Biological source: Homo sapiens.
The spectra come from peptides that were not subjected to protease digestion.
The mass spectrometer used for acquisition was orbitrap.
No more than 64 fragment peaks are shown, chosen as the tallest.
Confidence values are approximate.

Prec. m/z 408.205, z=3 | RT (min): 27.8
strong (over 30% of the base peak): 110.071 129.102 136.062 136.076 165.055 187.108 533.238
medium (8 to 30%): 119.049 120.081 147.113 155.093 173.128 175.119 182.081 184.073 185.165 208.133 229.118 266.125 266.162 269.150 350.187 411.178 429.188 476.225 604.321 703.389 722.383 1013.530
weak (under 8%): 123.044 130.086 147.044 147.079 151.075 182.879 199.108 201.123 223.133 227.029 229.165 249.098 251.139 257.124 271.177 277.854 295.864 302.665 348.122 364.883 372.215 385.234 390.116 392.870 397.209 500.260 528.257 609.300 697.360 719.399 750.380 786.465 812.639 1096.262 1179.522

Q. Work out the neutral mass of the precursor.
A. Using (m/z − 1.00728) × 3, the mass is 1221.593 Da.

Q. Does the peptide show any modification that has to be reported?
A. No reportable modification.

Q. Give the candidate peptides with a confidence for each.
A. HQYVHKTFY
Match confidence: 0.99

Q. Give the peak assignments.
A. 110.071 imm H | 120.081 imm F | 136.076 imm Y | 182.081 y1 | 249.098 b2-NH3 | 266.125 b2 | 397.209 b6(2+) | 411.178 b3-H2O | 429.188 b3 | 500.260 a4 | 528.257 b4

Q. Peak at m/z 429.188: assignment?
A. m/z 429.188 represents b3, namely the first 3 residues (HQY), charge 1+.